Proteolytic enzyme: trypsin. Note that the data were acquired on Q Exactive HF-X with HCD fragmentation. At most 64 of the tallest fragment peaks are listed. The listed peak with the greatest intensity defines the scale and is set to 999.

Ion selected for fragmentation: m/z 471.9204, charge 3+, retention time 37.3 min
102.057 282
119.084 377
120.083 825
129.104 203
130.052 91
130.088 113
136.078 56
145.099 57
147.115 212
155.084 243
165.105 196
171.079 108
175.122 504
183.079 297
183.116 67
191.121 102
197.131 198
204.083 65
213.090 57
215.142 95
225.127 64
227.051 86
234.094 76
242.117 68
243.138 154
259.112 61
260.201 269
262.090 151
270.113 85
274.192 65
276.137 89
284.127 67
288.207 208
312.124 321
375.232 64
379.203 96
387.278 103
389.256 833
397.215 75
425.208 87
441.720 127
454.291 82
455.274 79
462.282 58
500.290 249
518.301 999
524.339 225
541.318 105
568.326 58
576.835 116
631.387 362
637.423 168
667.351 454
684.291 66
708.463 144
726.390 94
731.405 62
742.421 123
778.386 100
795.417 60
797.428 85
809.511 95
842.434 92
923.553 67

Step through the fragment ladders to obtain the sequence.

Given a precursor m/z of 471.9204 and a charge of 3+, the neutral mass equals 1412.739 Da.

y ladder from the C-terminus, baseline water + proton = 19.018:
y1 175.122: +156.104 = R
y2 274.192: +99.070 = V
y3 387.278: +113.086 = L/I
y4 524.339: +137.061 = H
y5 637.423: +113.084 = L/I
y6 708.463: +71.040 = A
y7 809.511: +101.048 = T
y8 923.553: +114.042 = N
Last y ion to MH+: 490.19 = unidentified residues

These singly charged ions give only part of the sequence: [gap 490.19]NTALHLVR. L is written for L/I.

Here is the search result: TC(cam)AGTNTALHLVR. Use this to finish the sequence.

Gap 490.19 -> TC(cam)AGT (490.185)
Its calculated mass is 1412.719 Da, and the precursor gives 1412.739.

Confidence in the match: 0.99
Fragment assignments: 175.122 y1+, 234.094 a2+, 262.090 b2+, 274.192 y2+, 387.278 y3+, 462.282 y8++, 524.339 y4+, 541.318 y10++, 568.326 y11-NH3++, 576.835 y11++, 637.423 y5+, 708.463 y6+, 809.511 y7+, 923.553 y8+